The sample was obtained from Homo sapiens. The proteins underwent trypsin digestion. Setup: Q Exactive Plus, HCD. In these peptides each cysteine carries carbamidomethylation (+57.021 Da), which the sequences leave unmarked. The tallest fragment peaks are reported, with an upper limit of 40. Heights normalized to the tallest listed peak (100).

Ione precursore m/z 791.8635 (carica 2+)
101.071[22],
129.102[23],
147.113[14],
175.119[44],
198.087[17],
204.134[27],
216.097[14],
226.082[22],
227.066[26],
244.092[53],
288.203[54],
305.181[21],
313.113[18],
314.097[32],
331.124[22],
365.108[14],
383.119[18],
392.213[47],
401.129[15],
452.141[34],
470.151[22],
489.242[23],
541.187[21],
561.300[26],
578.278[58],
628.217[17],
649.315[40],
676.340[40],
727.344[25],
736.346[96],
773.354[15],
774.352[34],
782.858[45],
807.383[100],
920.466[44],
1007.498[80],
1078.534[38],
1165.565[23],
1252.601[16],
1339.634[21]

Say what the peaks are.
a1: 101.071
y1-H2O: 129.102
y1: 147.113
y2: 204.134
a2: 216.097
b2-H2O: 226.082
b2-NH3: 227.066
b2: 244.092
y3: 305.181
b3-H2O: 313.113
b3-NH3: 314.097
b3: 331.124
y4: 392.213
b4-NH3: 401.129
y6: 578.278
y7: 649.315
y8: 736.346
parent-H2O++: 782.858
y9: 807.383
y10: 920.466
y11: 1007.498
y12: 1078.534
y13: 1165.565
y14: 1252.601
y15: 1339.634

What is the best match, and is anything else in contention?
QDSSSASLASAGESTGK - confident

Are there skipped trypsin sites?
None were missed.

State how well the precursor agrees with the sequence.
The mass error is +0.4 ppm, as the calculated m/z is 791.8632.